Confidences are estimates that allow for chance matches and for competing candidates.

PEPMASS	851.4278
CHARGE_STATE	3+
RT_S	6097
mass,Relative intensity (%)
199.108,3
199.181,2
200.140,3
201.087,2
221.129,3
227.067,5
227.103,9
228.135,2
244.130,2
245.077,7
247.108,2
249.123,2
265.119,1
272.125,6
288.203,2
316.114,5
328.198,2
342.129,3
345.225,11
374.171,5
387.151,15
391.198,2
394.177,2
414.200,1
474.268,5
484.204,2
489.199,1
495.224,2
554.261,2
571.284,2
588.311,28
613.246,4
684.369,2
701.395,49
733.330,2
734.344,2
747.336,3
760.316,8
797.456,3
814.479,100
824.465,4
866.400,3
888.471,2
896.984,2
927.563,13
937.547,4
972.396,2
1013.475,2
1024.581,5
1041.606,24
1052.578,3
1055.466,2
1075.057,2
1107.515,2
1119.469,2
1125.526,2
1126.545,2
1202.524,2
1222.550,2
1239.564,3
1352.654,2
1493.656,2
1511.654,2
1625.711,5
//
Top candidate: none found

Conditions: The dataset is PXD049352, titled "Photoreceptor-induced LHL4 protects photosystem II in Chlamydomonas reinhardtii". This one is from Chlamydomonas reinhardtii. Digestion of the proteins employed trypsin. The experiment used Orbitrap Exploris 480 as its mass spectrometer.